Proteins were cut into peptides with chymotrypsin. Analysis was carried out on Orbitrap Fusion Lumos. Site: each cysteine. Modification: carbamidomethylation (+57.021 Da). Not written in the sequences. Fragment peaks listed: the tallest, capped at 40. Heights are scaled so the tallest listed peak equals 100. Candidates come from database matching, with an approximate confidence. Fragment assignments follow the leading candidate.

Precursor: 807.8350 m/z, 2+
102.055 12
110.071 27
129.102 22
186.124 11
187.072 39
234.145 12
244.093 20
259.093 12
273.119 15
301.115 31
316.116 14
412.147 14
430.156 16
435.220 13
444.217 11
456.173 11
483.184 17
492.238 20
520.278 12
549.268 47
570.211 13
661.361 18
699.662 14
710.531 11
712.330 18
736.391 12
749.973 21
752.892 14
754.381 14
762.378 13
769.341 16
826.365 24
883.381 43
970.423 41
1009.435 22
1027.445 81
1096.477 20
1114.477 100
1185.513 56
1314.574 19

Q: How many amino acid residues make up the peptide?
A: The peptide is 20 residues long.

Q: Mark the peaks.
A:
  1114.477 y14
  1027.445 y13
  1185.513 y15
  549.268 y7
  883.381 y11
  970.423 y12
  187.072 GE internal
  301.115 b4
  826.365 y10
  1009.435 y13-H2O
  1096.477 y14-H2O
  244.093 GGE internal
  492.238 y6
  1314.574 y16
  712.330 y8
  483.184 b6-H2O
  430.156 b5
  769.341 y9
  273.119 a4
  412.147 b5-H2O
  316.116 GEE internal
  570.211 b7-H2O
  435.220 y5
  234.145 y2
  102.055 immonium E
  259.093 EE internal
  186.124 GK internal

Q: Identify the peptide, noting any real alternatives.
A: GGGEEASGSGGGYGGGSGKS (0.99)

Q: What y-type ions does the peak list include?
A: y2, y5, y6, y7, y8, y9, y10, y11, y12, y13, y14, y15 and y16.

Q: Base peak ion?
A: The signal at m/z 1114.477 is annotated y14: the last 14 residues (SGSGGGYGGGSGKS), charge 1+.